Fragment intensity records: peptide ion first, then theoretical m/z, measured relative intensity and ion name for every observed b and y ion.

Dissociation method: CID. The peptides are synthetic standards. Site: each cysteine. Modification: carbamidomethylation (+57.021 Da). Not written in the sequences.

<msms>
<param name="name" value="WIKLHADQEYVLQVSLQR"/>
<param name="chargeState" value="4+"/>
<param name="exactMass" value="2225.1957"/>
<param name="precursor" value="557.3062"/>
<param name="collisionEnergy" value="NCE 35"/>
<mzs>175.119 208.634 250.487 252.150 271.178 288.829 300.171 301.685 303.178 331.515 365.714 374.529 375.227 416.262 422.256 428.266 428.884 432.740 461.907 471.790 499.601 503.294 541.350 542.288 553.322 561.291 575.310 600.320 602.362 604.321 617.843 642.822 643.018 678.409 680.713 681.872 684.702 692.356 730.421 739.386 748.898 749.446 812.928 843.434 843.505 862.462 864.473 899.976 905.978 942.573 962.520 992.531 1026.549 1105.636 1121.574 1234.679</mzs>
<intensities>6 1 3 4 2 1 2 8 8 1 7 3 2 17 14 7 9 4 12 7 60 57 16 43 1 1 21 2 37 26 4 8 16 3 3 4 5 100 24 25 28 28 73 2 2 7 1 1 1 1 1 1 1 1 1 1</intensities>
<label>"y1" "y3(2+)" "b6(3+)" "y4(2+)" "b4(2+)" "b7(3+)" "b2" "y5(2+)" "y2" "b8(3+)" "y6(2+)" "b9(3+)" "b6(2+)" "y3" "y7(2+)" "b3" "b10(3+)" "b7(2+)" "b11(3+)" "y8(2+)" "b12(3+)" "y4" "b4" "b13(3+)" "y9(2+)" "b9(2+)" "b14(3+)" "y15(3+)" "y5" "b15(3+)" "y10(2+)" "b10(2+)" "y16(3+)" "b5" "y17(3+)" "y11(2+)" "b17(3+)" "b11(2+)" "y6" "y12(2+)" "b12(2+)" "b6" "b13(2+)" "y14(2+)" "y7" "b14(2+)" "b7" "y15(2+)" "b15(2+)" "y8" "b16(2+)" "b8" "b17(2+)" "y9" "b9" "y10"</label>
</msms>

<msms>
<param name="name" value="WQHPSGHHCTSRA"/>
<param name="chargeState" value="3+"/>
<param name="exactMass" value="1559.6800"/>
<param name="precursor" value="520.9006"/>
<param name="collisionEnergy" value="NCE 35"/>
<mzs>167.098 226.606 246.156 275.132 315.145 347.159 366.166 434.236 434.696 452.204 463.206 484.218 506.723 555.249 564.233 594.266 614.757 623.778 658.273 693.310 731.325 736.323 830.369 868.384 925.406 1012.438</mzs>
<intensities>1 2 1 2 18 2 35 10 10 31 10 14 44 80 1 13 31 100 86 5 9 1 10 1 1 7</intensities>
<label>"y3(2+)" "b3(2+)" "y2" "b4(2+)" "b2" "b6(2+)" "y6(2+)" "y4" "y7(2+)" "b3" "y8(2+)" "b8(2+)" "y9(2+)" "y10(2+)" "b9(2+)" "y5" "b10(2+)" "y11(2+)" "b11(2+)" "b6" "y6" "b12(2+)" "b7" "y7" "y8" "y9"</label>
</msms>

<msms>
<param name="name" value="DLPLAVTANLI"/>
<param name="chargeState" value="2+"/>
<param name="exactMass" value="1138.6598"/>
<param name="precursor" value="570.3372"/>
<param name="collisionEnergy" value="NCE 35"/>
<mzs>229.118 245.186 326.171 359.229 430.266 439.255 510.292 531.314 609.361 630.382 701.419 710.408 781.445 814.503 895.488 911.556 1008.572 1024.640</mzs>
<intensities>9 5 3 2 3 13 7 90 100 6 5 5 8 1 9 8 12 1</intensities>
<label>"b2" "y2" "b3" "y3" "y4" "b4" "b5" "y5" "b6" "y6" "y7" "b7" "b8" "y8" "b9" "y9" "b10" "y10"</label>
</msms>

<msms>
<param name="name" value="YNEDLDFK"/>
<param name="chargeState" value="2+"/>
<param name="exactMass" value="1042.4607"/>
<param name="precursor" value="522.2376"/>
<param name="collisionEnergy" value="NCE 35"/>
<mzs>147.113 278.114 294.181 407.156 409.208 440.706 522.292 635.267 637.319 750.294 766.362 880.405 897.362</mzs>
<intensities>1 39 65 12 22 2 1 5 33 39 100 27 2</intensities>
<label>"y1" "b2" "y2" "b3" "y3" "y7(2+)" "y4" "b5" "y5" "b6" "y6" "y7" "b7"</label>
</msms>

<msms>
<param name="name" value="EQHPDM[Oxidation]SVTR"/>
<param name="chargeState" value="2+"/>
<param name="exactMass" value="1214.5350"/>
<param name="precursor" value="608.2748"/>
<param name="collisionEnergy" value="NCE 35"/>
<mzs>175.119 258.108 276.167 304.127 362.668 375.235 395.167 462.267 470.695 479.724 492.220 521.219 543.753 724.329 754.282 821.382 841.315 940.383 958.441 1041.431 1086.500</mzs>
<intensities>2 5 4 3 2 10 44 8 15 95 21 15 49 5 8 100 4 10 13 20 4</intensities>
<label>"y1" "b2" "y2" "b5(2+)" "y6(2+)" "y3" "b3" "y4" "b8(2+)" "y8(2+)" "b4" "b9(2+)" "y9(2+)" "y6" "b6" "y7" "b7" "b8" "y8" "b9" "y9"</label>
</msms>